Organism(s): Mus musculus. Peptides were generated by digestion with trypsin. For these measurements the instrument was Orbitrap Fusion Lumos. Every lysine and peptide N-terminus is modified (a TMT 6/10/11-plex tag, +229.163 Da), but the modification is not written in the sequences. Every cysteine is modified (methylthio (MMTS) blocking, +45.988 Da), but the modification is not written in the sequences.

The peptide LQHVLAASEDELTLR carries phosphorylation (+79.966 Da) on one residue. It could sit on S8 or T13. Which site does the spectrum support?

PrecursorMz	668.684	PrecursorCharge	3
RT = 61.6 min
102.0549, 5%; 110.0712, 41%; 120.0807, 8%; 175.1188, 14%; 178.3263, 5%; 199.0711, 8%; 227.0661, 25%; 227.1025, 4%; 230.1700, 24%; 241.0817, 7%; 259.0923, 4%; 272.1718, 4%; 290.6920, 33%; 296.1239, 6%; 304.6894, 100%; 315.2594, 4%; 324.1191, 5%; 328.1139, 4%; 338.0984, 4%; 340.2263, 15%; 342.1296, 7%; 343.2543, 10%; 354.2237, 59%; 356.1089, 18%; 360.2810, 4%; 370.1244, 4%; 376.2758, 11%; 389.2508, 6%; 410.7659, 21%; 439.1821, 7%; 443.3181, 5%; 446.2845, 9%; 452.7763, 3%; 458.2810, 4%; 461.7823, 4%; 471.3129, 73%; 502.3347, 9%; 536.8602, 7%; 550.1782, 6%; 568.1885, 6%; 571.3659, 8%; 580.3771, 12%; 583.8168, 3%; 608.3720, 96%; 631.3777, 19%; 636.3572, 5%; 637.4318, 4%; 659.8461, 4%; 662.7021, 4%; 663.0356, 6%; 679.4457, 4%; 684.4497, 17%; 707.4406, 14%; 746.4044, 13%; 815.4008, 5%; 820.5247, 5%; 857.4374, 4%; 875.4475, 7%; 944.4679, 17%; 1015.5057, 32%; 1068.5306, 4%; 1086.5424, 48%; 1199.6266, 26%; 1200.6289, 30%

The peptide is LQHVLAAS[Phospho]EDELTLR; the site is S8. Ion evidence (y4 at 502.3347, y5 at 631.3777 and y6 at 746.4044) fits S8, not T13.

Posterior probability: 99%
Interpreted peaks:
mz,ion
175.1188,y1
389.2508,y3
502.3347,y4
631.3777,y5
746.4044,y6
875.4475,y7
343.2543,b1
471.3129,b2
608.3720,b3
304.6894,b3(2+)
707.4406,b4
354.2237,b4(2+)
820.5247,b5
410.7659,b5(2+)
446.2845,b6(2+)
857.4374,y7-18
944.4679,y8-98
1015.5057,y9-98
1086.5424,y10-98
1199.6266,y11-98
315.2594,a1
443.3181,a2
580.3771,a3
679.4457,a4
102.0549,Imm-E
110.0712,Imm-H
230.1700,intact tag
1200.6289,y11-98+i